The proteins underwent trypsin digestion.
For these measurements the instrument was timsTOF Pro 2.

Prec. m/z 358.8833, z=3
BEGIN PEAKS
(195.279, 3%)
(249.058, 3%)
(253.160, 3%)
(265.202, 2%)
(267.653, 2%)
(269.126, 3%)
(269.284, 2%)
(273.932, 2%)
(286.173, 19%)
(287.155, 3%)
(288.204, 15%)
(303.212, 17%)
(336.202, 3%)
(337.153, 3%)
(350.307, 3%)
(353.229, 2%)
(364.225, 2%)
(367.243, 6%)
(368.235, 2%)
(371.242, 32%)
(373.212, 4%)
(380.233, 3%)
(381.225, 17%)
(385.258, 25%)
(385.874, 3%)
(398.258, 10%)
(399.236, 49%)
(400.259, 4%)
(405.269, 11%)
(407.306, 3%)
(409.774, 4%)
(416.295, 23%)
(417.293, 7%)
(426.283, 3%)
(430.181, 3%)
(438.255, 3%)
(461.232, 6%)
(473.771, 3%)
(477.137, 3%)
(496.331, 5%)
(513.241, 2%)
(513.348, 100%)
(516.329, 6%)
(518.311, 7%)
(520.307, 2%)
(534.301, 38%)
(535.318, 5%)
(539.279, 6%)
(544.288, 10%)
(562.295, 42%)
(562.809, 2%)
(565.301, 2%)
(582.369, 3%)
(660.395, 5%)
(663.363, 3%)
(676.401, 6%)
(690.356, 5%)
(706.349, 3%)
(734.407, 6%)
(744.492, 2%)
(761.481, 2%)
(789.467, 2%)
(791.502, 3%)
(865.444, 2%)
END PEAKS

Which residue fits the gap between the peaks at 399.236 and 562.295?
They sit 163.059 apart, and that matches tyrosine (Y) (residue mass 163.063).

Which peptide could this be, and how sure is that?
ERLYPLRK
Probability correct: 0.95

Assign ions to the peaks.
y4 = 513.348, b3 = 399.236, b4 = 562.295, a4 = 534.301, a3 = 371.242, y3 = 416.295, y2 = 303.212, b3-H2O = 381.225, b4-H2O = 544.288, int. PLR = 367.243, b2-NH3 = 269.126

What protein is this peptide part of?
Large ribosomal subunit protein uL29 (RPL35, P42766), residues 111 to 118.

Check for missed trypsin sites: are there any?
Total missed: 2 (after R2 and R7).

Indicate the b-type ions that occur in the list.
b3 and b4.

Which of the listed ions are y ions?
y2, y3 and y4.